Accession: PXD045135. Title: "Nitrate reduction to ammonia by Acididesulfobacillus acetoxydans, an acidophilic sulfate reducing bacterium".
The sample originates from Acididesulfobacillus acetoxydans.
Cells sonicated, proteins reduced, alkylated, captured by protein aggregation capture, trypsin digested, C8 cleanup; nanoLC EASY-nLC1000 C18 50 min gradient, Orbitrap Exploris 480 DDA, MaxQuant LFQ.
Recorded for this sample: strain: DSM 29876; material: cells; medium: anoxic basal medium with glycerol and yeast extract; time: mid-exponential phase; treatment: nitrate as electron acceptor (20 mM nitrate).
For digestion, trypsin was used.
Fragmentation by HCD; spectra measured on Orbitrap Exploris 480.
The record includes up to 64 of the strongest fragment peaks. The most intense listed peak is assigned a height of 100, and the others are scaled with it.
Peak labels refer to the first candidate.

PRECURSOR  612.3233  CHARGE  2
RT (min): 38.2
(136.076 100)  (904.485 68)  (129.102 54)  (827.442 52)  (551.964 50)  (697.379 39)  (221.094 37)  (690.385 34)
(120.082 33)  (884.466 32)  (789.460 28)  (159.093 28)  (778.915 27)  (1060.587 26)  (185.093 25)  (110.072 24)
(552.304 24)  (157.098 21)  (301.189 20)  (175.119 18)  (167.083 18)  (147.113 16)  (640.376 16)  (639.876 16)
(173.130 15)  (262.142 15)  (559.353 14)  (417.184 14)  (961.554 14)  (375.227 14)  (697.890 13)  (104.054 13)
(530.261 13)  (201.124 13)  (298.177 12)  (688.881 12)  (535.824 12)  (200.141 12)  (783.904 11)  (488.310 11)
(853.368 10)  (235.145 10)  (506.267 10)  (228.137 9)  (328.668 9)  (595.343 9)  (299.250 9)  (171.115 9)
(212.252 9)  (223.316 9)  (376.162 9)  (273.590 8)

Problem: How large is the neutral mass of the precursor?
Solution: Mass (neutral) 1222.632 Da, computed as (m/z − 1.00728) × 2.

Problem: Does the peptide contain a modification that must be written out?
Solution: No, none to report.

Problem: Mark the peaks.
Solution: imm(M) (104.054), y1-18 (129.102), imm(Y) (136.076), y1 (147.113), b2 (221.094), y2 (262.142), y3 (375.227), b4-18 (417.184), y4 (488.310), y5 (559.353), y6 (690.385), y7 (789.460), y8 (904.485), y10 (1060.587)

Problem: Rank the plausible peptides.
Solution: YGVDVMALLDK - 99%

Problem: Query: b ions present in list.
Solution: b2.